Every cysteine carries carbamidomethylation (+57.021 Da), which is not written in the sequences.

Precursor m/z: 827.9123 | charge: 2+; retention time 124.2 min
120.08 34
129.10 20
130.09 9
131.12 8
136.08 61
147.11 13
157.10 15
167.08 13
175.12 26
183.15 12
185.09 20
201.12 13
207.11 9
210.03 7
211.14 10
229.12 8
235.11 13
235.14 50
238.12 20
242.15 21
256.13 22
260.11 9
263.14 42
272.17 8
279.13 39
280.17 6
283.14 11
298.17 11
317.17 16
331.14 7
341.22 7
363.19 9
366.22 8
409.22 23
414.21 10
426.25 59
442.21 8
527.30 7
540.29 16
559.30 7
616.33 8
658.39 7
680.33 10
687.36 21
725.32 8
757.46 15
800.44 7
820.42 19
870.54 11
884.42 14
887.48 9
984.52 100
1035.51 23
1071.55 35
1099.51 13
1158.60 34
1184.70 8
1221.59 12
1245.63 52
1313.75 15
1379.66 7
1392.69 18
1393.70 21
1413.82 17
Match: VYFSSSPSLFNPPGR [99%]
Molecular formula: C77H111N19O22 | Theoretical neutral mass: 1653.8151 Da | Intensity explained: 58% | Backbone bonds with an ion: 11 of 14 | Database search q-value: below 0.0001 | Taxon: Schistosoma mansoni | Stretches of unproven order: V1-Y2, P12-G14
Matched peaks:
imm F: 120.08
imm Y: 136.08
internal SP-CO: 157.10
internal SP-H2O: 167.08
y1: 175.12
internal SP: 185.09
internal SL: 201.12
internal FS-CO: 207.11
internal FS: 235.11
a2: 235.14
b2: 263.14
y4-NH3: 409.22
y4: 426.25
y5: 540.29
y6: 687.36
y7: 800.44
y8: 887.48
y9: 984.52
y10: 1071.55
y11: 1158.60
y12: 1245.63
y13: 1392.69
y13 isotope: 1393.70
Further peaks fit a co-eluting peptide: IPSAWSQGFGM[Oxidation]LTDK/2 at m/z 827.40, with y1 147.11, b2 211.14, b3 298.17, y3 363.19, y6 680.33, y8 884.42, y10 1099.51

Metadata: In terms of species, the sample is from Schistosoma mansoni. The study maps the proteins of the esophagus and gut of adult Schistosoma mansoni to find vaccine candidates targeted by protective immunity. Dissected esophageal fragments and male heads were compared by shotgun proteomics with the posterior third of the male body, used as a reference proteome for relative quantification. Sample conditions: material: male posterior third (back end); time: adult, 45 days after mouse infection; sex: male. Digest: trypsin.